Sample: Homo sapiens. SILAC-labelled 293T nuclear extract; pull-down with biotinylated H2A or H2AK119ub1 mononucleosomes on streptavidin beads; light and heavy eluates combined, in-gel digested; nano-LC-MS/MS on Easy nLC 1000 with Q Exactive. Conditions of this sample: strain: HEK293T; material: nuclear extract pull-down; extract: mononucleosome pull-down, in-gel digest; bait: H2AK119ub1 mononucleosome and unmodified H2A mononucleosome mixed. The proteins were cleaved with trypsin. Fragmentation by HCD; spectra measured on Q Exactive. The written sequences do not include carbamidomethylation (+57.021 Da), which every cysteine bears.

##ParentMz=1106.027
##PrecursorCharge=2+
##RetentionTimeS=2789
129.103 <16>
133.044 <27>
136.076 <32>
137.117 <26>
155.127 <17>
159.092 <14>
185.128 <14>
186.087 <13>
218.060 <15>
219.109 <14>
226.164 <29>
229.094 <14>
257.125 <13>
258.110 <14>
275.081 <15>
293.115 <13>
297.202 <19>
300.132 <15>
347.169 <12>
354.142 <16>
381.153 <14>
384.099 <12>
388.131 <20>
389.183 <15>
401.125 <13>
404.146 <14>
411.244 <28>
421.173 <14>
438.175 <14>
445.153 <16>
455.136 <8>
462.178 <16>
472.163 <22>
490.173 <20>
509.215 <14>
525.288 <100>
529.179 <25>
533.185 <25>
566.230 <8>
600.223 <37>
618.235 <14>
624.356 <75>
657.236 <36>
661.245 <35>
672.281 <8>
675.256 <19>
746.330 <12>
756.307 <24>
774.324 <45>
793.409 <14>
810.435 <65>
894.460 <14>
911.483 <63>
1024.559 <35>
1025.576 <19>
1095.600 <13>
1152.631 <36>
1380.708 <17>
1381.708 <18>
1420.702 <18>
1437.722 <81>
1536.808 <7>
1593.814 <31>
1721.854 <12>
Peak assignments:
y1 +K[Label:13C(6)15N(2)] 155.127
y2 +A 226.164
y3 +A 297.202
y4 +N 411.244
y5 +N 525.288
y6 +V 624.356
y7 +W 810.435
y8 +T 911.483
y9 +L 1024.559
y10 +A 1095.600
y11 +G 1152.631
y14 +GGN 1380.708
y15 +G 1437.722
y16 +V 1536.808
y17 +G 1593.814
y19 +GA 1721.854
b6 490.173
b8 +GA 618.235
b9 +G 675.256
b10 +V 774.324
y1-H2O 137.117
y7-NH3 793.409
y8-NH3 894.460
y15-NH3 1420.702
b5-H2O 401.125
b6-H2O 472.163
b7-H2O 529.179
b8-H2O 600.223
b9-H2O 657.236
b10-H2O 756.307
a6 462.178
a10 746.330
internal AL 185.128
internal NA 186.087
internal GC 218.060
internal NN 229.094
internal NAA 257.125
internal GGC 275.081
internal NNA 300.132
immonium C(cam) 133.044
immonium W 159.092
y14 M+1 1381.708
Call: SGGCGAGAGVGGGNGALTWVNNAAK[Label:13C(6)15N(2)] (99%)
Formula: C84[13C]6H143N29[15N]2O32S; Share of listed intensity explained: 77%; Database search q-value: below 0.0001; Protein's organism: Homo sapiens; Measured neutral mass: 2210.039 Da; Stretches of unproven order: S1-A6, G7-A8, G12-N14